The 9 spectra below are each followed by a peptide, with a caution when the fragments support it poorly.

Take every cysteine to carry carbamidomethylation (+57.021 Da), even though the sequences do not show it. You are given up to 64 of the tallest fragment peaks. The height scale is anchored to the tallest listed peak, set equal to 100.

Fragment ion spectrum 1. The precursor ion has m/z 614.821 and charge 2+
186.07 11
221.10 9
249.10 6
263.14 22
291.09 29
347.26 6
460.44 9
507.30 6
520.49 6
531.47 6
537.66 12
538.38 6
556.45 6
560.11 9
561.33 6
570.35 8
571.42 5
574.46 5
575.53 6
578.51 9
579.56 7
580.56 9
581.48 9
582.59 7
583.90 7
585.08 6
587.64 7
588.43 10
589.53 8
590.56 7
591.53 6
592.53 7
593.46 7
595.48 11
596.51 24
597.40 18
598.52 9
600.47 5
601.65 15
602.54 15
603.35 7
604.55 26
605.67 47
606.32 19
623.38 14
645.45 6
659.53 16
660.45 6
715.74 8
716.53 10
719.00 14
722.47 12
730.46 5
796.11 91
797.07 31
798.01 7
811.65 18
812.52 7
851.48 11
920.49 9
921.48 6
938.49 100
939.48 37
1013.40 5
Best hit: FE[Methyl]SEVYILSK (0.90)
Modifications: methylation on E2 | Measured neutral mass: 1227.627 Da
Fragment matches: 263.14 is a2; 291.09 is b2; 347.26 is y3; 460.44 is y4; 507.30 is b4; 605.67 is precursor-H2O++; 623.38 is y5; 722.47 is y6; 851.48 is y7; 920.49 is y8-H2O; 938.49 is y8; 939.48 is y8 13C

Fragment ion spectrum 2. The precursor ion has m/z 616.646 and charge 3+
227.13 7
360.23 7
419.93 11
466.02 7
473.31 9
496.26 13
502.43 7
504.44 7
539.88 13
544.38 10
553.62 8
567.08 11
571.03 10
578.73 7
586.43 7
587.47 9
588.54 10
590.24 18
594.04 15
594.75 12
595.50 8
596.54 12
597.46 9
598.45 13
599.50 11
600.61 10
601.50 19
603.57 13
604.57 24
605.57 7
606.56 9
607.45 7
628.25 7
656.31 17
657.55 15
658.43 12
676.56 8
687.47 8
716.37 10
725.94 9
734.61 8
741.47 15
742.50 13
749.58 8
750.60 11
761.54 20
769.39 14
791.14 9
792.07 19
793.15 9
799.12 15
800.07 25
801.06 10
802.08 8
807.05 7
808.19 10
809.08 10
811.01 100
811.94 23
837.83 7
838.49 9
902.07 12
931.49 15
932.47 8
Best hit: LLVANTHDTILCFSSR isolated at M+1 (0.75); LLVAN[Deamidated]THDTILCFSSR (0.10)
Measured neutral mass: 1846.916 Da (M+1 peak)
Fragment matches (best match): 227.13 is b2; 496.26 is y4; 539.88 is b10++; 578.73 is y15+++; 595.50 is b6-NH3; 596.54 is b11++; 656.31 is y5; 676.56 is b12++; 725.94 is y12++; 749.58 is b7; 761.54 is y13++; 769.39 is y6; 811.01 is y14++

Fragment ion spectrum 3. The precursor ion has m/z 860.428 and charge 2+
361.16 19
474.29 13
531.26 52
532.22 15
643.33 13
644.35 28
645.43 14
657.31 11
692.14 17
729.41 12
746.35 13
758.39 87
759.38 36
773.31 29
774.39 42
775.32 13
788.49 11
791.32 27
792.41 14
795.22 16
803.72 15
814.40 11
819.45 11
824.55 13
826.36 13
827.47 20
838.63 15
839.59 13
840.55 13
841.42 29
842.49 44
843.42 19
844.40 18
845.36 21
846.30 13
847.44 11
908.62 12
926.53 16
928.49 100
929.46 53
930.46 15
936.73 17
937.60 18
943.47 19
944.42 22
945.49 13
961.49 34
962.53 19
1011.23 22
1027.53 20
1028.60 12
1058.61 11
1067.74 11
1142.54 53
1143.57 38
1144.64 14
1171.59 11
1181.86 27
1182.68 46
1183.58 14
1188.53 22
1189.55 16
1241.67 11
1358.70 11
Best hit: FNESVDVAVNLGIDAR isolated at M+1 (0.65); FN[Deamidated]ESVDVAVNLGIDAR (0.20)
Measured neutral mass: 1718.841 Da (M+1 peak)
Fragment matches (best match): 361.16 is y3; 474.29 is y4; 531.26 is y5; 532.22 is y5 13C; 644.35 is y6; 645.43 is y6 13C; 692.14 is b6; 729.41 is y14++; 758.39 is y7; 759.38 is y7 13C; 773.31 is b7-H2O; 774.39 is b7-NH3; 775.32 is b7-NH3 13C; 791.32 is b7; 792.41 is b7 13C; 845.36 is b8-NH3; 846.30 is b8-NH3 13C; 928.49 is y9; 929.46 is y9 13C; 943.47 is b9-H2O; 944.42 is b9-NH3; 945.49 is b9-NH3 13C; 961.49 is b9; 962.53 is b9 13C; 1027.53 is y10; 1028.60 is y10 13C; 1142.54 is y11; 1143.57 is y11 13C; 1171.59 is b11-NH3; 1188.53 is b11; 1189.55 is b11 13C; 1241.67 is y12; 1358.70 is b13

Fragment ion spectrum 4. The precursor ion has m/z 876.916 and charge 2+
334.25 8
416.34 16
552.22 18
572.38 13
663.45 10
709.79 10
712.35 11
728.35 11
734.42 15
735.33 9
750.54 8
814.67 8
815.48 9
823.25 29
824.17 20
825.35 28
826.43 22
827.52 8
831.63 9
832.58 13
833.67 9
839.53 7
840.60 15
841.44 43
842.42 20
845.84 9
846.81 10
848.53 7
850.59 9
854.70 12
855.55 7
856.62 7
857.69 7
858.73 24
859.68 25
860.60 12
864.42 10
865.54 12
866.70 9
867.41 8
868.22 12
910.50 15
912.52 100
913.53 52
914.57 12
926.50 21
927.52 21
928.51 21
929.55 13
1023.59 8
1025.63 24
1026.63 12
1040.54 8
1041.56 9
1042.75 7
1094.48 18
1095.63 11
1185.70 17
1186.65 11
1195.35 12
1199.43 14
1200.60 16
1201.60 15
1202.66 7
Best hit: AFDFACLP[Oxidation]NEGVGLAR (0.45)
Measured neutral mass: 1751.817 Da
Fragment matches: 334.25 is b3; 416.34 is y4; 552.22 is b5; 572.38 is y6; 712.35 is b6; 815.48 is y8; 825.35 is b7; 841.44 is y15++; 868.22 is precursor-H2O++; 928.51 is y9; 929.55 is y9 13C; 1023.59 is y10-H2O; 1041.56 is y10; 1042.75 is y10 13C; 1201.60 is y11; 1202.66 is y11 13C

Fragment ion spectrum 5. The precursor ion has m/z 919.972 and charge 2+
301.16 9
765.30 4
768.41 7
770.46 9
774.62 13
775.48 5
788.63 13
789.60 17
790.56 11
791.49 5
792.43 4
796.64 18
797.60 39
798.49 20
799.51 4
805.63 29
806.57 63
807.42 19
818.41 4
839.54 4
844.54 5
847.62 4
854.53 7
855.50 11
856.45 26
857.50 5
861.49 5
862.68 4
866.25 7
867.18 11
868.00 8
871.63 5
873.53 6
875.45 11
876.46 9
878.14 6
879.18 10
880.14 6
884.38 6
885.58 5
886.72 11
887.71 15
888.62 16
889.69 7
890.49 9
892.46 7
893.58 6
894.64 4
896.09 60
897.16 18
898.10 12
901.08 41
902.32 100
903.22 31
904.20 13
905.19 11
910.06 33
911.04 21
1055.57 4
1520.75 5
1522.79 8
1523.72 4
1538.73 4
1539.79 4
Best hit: not identified
Measured neutral mass: 1837.929 Da

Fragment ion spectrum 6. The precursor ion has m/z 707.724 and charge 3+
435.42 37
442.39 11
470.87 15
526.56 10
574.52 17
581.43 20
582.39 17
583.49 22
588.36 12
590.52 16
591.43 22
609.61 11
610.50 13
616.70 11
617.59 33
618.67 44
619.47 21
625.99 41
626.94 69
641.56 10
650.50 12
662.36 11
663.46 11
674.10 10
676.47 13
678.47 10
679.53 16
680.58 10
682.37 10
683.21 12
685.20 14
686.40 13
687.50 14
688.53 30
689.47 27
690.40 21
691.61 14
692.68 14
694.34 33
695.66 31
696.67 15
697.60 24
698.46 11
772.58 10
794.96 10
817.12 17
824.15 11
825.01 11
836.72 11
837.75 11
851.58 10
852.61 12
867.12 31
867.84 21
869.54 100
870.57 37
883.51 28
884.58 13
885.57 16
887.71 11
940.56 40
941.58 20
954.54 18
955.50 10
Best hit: SRP[Oxidation]YLFSNSLAPAIVAASIK (0.15); SRP[Oxidation]YLFSNSLAPAIVAASLK (0.15)
Measured neutral mass: 2120.150 Da
Fragment matches (best match): 435.42 is y9++; 470.87 is y10++; 588.36 is y6; 591.43 is b10++; 626.94 is b11++; 772.58 is y8; 817.12 is b15++; 852.61 is b16++ or y9-NH3; 869.54 is y9; 870.57 is y9 13C; 940.56 is y10; 941.58 is y10 13C

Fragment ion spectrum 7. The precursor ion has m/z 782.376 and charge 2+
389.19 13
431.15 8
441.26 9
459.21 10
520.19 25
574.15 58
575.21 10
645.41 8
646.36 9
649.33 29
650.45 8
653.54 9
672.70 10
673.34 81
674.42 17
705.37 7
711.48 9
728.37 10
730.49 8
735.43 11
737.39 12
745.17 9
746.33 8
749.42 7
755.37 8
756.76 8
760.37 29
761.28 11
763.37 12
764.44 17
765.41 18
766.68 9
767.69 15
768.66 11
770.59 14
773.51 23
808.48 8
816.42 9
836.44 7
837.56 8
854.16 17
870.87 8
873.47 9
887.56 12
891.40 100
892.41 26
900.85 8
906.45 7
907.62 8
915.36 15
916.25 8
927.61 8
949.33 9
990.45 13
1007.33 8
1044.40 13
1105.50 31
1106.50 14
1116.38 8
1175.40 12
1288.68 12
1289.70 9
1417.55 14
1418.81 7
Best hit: E[Dehydrated]FSIDVLEEMLEK (0.60); EFS[Dehydrated]IDVLEEMLEK (0.25)
Measured neutral mass: 1562.737 Da
Fragment matches (best match): 389.19 is y3; 431.15 is a4; 459.21 is b4; 520.19 is y4; 574.15 is b5; 575.21 is b5 13C; 649.33 is y5; 650.45 is y5 13C; 653.54 is y11++; 673.34 is b6; 674.42 is b6 13C; 773.51 is precursor-H2O++; 891.40 is y7; 892.41 is y7 13C; 915.36 is b8; 916.25 is b8 13C; 990.45 is y8; 1044.40 is b9; 1105.50 is y9; 1106.50 is y9 13C; 1175.40 is b10; 1417.55 is b12

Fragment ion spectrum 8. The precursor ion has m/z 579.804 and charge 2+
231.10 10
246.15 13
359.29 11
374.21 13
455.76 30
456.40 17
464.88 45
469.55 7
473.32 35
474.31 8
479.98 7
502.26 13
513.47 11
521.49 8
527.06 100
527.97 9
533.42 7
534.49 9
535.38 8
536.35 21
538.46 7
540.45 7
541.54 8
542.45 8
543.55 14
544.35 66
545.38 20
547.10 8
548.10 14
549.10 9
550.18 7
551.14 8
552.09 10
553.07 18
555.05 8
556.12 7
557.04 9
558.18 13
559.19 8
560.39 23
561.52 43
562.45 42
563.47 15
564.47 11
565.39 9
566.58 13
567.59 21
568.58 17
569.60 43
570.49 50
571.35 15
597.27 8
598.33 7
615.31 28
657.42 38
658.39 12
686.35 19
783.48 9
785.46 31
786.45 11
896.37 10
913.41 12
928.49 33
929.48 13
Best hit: TEE[Methyl]QLANIAR (0.90)
Modifications: methylation on E3 | Measured neutral mass: 1157.593 Da
Fragment matches: 231.10 is b2; 246.15 is y2; 359.29 is y3; 374.21 is b3; 464.88 is y8++; 473.32 is y4; 474.31 is y4 13C; 502.26 is b4; 544.35 is y5; 545.38 is y5 13C; 570.49 is precursor-H2O++; 597.27 is b5-H2O; 615.31 is b5; 657.42 is y6; 658.39 is y6 13C; 686.35 is b6; 785.46 is y7; 786.45 is y7 13C; 913.41 is b8; 928.49 is y8; 929.48 is y8 13C

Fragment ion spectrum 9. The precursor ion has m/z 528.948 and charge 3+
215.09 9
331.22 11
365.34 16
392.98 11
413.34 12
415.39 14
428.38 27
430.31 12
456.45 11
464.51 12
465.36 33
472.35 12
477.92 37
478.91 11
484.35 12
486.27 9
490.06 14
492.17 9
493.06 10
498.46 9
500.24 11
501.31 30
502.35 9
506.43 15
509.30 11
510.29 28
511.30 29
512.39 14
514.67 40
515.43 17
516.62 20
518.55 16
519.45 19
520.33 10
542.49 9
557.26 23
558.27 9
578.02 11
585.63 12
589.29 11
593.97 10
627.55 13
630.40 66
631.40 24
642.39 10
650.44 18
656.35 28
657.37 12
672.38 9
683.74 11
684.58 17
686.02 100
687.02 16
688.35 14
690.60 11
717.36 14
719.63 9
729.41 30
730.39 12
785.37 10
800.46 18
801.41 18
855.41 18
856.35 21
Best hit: N[Deamidated]VALEEQAVEAVLAK (0.85); NVALEEQ[Deamidated]AVEAVLAK (0.05)
Modifications: deamidation on N1 | Measured neutral mass: 1583.822 Da
Fragment matches (best match): 215.09 is b2; 331.22 is y3; 365.34 is y7++; 430.31 is y4; 477.92 is b9++; 501.31 is y5; 502.35 is y5 13C; 593.97 is y11++; 630.40 is y6; 631.40 is y6 13C; 650.44 is y12++; 684.58 is b13++; 686.02 is y13++; 729.41 is y7; 730.39 is y7 13C; 785.37 is b7; 800.46 is y8; 856.35 is b8

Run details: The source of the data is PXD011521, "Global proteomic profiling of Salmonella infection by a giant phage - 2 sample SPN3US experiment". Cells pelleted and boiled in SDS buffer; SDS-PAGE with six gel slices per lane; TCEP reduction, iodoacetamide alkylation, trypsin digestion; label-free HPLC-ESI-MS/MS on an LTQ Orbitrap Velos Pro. The enzyme used for digestion was trypsin. MS instrument: LTQ Orbitrap Velos. Low-resolution MS/MS; allow 0.5 m/z on fragment masses.